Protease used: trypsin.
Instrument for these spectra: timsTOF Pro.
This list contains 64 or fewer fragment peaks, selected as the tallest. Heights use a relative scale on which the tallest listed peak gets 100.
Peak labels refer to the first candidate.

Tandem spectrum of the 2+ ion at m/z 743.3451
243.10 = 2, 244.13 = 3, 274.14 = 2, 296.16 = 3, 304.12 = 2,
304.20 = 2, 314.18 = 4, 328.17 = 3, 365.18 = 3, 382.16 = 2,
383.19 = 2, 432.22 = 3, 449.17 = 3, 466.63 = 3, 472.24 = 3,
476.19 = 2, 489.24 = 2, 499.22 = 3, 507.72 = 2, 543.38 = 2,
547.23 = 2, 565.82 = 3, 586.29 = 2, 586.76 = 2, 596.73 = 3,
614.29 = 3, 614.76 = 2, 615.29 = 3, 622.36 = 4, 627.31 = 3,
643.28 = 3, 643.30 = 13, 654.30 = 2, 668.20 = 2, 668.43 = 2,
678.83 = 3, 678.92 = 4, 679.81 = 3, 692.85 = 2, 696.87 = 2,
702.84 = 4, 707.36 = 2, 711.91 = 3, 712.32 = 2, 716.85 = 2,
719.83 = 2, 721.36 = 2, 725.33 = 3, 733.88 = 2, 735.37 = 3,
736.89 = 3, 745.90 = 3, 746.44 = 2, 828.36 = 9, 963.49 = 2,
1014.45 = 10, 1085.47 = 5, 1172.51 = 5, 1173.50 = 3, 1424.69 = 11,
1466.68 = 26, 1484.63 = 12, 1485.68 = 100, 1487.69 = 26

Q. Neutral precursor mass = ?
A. The neutral mass is 1484.676 Da, from (m/z − 1.00728) × 2.

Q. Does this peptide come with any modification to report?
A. None.

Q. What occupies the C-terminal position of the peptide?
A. R = arginine.

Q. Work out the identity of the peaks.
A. 296.16 = b3-H2O, 314.18 = b3, 383.19 = b4-H2O, 472.24 = b5, 489.24 = y4, 499.22 = b9++, 507.72 = y8++, 586.76 = y10++, 643.30 = y11++, 678.83 = y12++, 828.36 = y7, 1014.45 = y8, 1085.47 = y9, 1172.51 = y10, 1485.68 = precursor

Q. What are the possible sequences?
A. {"EALSAWDSHEQGR": "99%"}

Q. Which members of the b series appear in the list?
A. b3, b5 and b9.

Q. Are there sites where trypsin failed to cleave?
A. No site was missed.